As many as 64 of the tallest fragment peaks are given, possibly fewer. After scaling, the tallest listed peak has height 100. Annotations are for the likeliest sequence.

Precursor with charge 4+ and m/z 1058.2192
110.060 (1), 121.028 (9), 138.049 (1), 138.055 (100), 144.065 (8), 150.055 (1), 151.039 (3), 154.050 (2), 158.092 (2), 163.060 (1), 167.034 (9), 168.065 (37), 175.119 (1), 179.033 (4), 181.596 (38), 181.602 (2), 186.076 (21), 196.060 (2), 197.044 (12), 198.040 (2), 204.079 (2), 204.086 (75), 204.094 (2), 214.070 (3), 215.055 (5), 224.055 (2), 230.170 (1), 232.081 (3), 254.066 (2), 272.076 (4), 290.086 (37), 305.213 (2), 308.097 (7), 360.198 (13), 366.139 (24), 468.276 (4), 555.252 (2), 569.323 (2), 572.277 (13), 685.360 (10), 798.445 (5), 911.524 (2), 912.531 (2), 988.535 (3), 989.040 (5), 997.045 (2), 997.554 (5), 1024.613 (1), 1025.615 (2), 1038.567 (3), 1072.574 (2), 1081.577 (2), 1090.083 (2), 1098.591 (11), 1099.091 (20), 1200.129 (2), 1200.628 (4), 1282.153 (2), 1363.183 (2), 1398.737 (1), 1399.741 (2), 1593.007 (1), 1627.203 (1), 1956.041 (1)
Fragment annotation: 175.119 [y1 +R], 360.198 [y3 +QG], 572.277 [y5 +PD], 685.360 [y6 +L], 798.445 [y7 +I], 911.524 [y8 +L], 1024.613 [y9 +L], 468.276 [b1 +(tmtpro)-Y], 569.323 [b2 +T], 158.092 [y1-NH3], 555.252 [y5-NH3], 138.055 [oxonium HexNAc fragment], 144.065 [oxonium HexNAc fragment], 168.065 [oxonium HexNAc-2H2O], 186.076 [oxonium HexNAc-H2O], 204.086 [oxonium HexNAc], 290.086 [oxonium NeuGc-H2O], 308.097 [oxonium NeuGc], 366.139 [oxonium HexHexNAc], 997.045 [Y0 2+], 1098.591 [Y1 2+], 1200.129 [Y2 2+], 305.213 [intact tag], 912.531 [y8 isotope], 997.554 [Y0 2+ isotope], 1025.615 [y9 isotope], 1099.091 [Y1 2+ isotope], 1200.628 [Y2 2+ isotope]
Call: (tmtpro)-YTGN(HexNAc4Hex5NeuGc2)ASALLILPDQGR
Reliability: 90%
Runners-up: none
Precursor error: -2.6 ppm | Source protein: Serine protease inhibitor A3K (Serpina3k, P07759) | Taxon: Mus musculus | Residues whose order the peaks leave open: G3-A7, P12-D13, Q14-G15

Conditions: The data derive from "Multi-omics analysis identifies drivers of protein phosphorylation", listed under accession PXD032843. organism=Mus musculus. Sample conditions: strain: Collaborative Cross strains (mixed in multiplex); material: heart; treatment: fasted 6 hours; extract: Fe-NTA phosphopeptide enrichment; multiplexed samples: male and female mice of 58 Collaborative Cross strains plus pooled reference. Protease: trypsin. Fragmentation method: HCD.